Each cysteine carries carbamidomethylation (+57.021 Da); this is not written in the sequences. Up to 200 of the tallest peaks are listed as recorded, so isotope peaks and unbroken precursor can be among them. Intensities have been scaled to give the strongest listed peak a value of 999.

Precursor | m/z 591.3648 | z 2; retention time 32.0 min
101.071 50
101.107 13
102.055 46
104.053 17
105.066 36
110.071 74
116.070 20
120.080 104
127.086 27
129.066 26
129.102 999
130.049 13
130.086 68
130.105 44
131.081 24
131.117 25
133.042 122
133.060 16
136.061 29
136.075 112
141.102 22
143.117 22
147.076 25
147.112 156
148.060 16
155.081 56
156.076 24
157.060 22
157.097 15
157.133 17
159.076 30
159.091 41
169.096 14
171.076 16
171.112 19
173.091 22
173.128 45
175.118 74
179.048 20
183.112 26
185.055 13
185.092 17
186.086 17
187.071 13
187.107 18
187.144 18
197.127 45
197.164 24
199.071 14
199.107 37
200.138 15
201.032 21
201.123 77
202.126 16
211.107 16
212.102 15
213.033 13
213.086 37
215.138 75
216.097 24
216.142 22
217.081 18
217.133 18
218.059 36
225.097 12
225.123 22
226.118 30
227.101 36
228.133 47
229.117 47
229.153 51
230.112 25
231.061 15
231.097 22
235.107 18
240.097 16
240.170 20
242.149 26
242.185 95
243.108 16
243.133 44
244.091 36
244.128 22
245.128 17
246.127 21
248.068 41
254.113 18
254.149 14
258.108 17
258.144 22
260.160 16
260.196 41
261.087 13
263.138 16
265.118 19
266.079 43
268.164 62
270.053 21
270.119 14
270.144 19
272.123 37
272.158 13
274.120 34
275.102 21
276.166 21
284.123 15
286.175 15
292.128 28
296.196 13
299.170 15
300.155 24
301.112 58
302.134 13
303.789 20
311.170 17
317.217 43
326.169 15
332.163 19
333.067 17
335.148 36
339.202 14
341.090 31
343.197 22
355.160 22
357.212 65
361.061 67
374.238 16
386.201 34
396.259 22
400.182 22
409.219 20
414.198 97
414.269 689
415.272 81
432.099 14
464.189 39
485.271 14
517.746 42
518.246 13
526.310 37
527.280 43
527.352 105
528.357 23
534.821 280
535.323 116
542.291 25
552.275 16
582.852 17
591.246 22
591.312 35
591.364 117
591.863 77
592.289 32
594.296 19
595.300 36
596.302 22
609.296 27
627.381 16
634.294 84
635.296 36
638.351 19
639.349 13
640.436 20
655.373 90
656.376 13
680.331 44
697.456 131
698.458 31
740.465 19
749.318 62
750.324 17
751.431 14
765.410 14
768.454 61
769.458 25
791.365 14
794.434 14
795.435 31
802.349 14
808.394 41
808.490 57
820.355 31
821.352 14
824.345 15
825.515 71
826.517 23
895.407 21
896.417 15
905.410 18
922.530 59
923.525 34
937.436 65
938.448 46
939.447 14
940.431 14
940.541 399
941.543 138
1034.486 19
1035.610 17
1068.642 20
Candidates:
1) IKDQGIIPGIK - near certain
Mods: none
Molecular formula: C54H96N14O15
Share of listed intensity explained: 52%
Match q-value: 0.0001
Protein match: Fructose-bisphosphate aldolase (LOC116288771, A0A6P8H7K2)
Position in protein: 95-105
Termini: one end was not made by the enzyme
Stretches of unproven order: none
Identified fragments: 129.10 (y1-H2O), 414.27 (y4), 940.54 (y9), 534.82 (y10²⁺), 147.11 (y1), 941.54 (y9 13C), 697.46 (y7), 591.36 (p²⁺), 535.32 (y10²⁺ 13C), 527.35 (y5), 414.20 (internal-DQGI), 242.19 (b2), 655.37 (b6), 415.27 (y4 13C), 591.86 (p²⁺ 13C), 825.52 (y8), 130.09 (y1-NH3), 357.21 (b3), 268.16 (internal-IPG), 768.45 (b7), 922.53 (b9), 301.11 (internal-DQG), 808.49 (y8-NH3), 101.07 (immonium Q), 130.11 (y1-H2O 13C), 317.22 (y3), 260.20 (y2), 526.31 (y10-NH3²⁺), 698.46 (y7 13C), 769.46 (b7 13C), 542.29 (b5), 826.52 (y8 13C), 528.36 (y5 13C), 396.26 (y4-H2O), 640.44 (y6), 1068.64 (y10), 638.35 (b6-NH3), 740.47 (a7), 582.85 (p-NH3²⁺), 1035.61 (b10), 263.14 (b5-NH3²⁺), 627.38 (a6), 299.17 (internal-QGI), 339.20 (b3-H2O), 751.43 (b7-NH3), 485.27 (b4), 639.35 (b6-NH3 13C), 101.11 (immonium K), 656.38 (b6 13C)

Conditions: The sample material stems from Actinia fragacea. Proteome survey of the sea anemone Actinia fragacea, comparing the venomous nematocyst extract with four tissues (acrorhagi, tentacles, mesenteric filaments, column) and mucus secretion. Nematocysts were isolated from pooled tentacles of specimen batches, and tissues and mucus were dissected from three specimens, to catalogue toxins, antimicrobial peptides and other bioactive proteins. Sample conditions: extract: SDT buffer protein extract, trypsin digest. Digestion protease: trypsin. Instrument used: Q Exactive HF. Fragmentation used: HCD.